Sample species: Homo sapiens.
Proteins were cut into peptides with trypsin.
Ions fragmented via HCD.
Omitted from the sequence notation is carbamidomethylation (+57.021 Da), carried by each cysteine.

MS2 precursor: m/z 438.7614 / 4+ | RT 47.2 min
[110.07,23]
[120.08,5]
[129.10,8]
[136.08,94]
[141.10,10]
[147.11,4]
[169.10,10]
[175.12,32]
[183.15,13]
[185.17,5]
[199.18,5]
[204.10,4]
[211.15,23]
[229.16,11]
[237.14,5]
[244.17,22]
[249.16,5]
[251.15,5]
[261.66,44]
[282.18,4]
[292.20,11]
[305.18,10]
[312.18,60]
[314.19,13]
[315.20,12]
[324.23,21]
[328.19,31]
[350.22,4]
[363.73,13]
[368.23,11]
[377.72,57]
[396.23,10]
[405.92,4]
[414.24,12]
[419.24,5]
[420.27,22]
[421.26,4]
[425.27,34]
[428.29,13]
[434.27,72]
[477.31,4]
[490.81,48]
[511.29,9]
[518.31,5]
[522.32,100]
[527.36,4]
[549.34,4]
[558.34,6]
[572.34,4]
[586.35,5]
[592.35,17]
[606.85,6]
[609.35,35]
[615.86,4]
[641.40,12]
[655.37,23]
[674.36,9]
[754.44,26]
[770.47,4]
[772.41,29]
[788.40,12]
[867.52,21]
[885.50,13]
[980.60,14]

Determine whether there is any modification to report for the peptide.
The answer is no.

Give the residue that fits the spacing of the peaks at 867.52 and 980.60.
The spacing comes out at 113.08. That corresponds to leucine or isoleucine (L/I), residue mass 113.08.

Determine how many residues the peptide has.
The peptide is 15 residues long.

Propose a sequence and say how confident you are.
1. PALHVHVILYSPIHR [almost certain, 99%]

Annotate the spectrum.
175.12  y1+
312.18  y2+
425.27  y3+
522.32  y4+
261.66  y4++
609.35  y5+
305.18  y5++
772.41  y6+
885.50  y7+
169.10  b2+
282.18  b3+
419.24  b4+
518.31  b5+
655.37  b6+
328.19  b6++
754.44  b7+
377.72  b7++
867.52  b8+
434.27  b8++
980.60  b9+
490.81  b9++
572.34  b10++
615.86  b11++
606.85  b11-H2O++
141.10  a2+
183.15  int. PI-CO
211.15  int. PI
237.14  int. HV
251.15  int. LH
350.22  int. LHV
110.07  H immonium
136.08  Y immonium

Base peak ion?
The peak at m/z 522.32 belongs to y4+, i.e. the last 4 residues (PIHR), charge 1+.

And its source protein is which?
Fascin-3 (FSCN3, Q9NQT6), residues 140 to 154.